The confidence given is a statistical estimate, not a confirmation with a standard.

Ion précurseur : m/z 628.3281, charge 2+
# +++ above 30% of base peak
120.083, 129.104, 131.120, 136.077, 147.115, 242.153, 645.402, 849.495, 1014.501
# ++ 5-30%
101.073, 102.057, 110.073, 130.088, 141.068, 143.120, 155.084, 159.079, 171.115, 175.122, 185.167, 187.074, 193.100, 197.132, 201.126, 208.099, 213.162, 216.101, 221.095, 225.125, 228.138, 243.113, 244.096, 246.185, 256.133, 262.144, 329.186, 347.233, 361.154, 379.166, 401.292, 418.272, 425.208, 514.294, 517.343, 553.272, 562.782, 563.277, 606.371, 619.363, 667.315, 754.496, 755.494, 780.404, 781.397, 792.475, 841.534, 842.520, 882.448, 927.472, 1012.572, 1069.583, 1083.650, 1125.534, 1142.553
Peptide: IQSFLNQYDK (almost certain, 99%)
Formula: C57H86N14O18
Theoretical neutral mass: 1254.6245 Da
Share of listed intensity explained: 49%
Backbone bonds with an ion: 9 of 9
Order not shown by the fragments: none
Interpreted peaks: 1014.50 (y8), 136.08 (Imm-Y), 242.15 (b2), 129.10 (y1-H2O), 120.08 (Imm-F), 147.12 (y1), 225.13 (b2-NH3), 667.32 (y5), 562.78 (y9-H2O++), 130.09 (y1-NH3), 780.40 (y6), 927.47 (y7), 1125.53 (y9-NH3), 101.07 (Imm-Q), 563.28 (y9-NH3++), 243.11 (int NQ), 216.10 (int QS), 329.19 (b3), 553.27 (y4), 425.21 (y3), 228.14 (int LN), 262.14 (y2), 1142.55 (y9)

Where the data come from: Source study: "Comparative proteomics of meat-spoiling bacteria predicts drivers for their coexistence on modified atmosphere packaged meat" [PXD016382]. Recorded for this sample: material: bacterial cells; medium: meat simulation medium; time: exponential growth phase. Protease for the digest: trypsin. Instrument and fragmentation method: Q Exactive HF-X, HCD.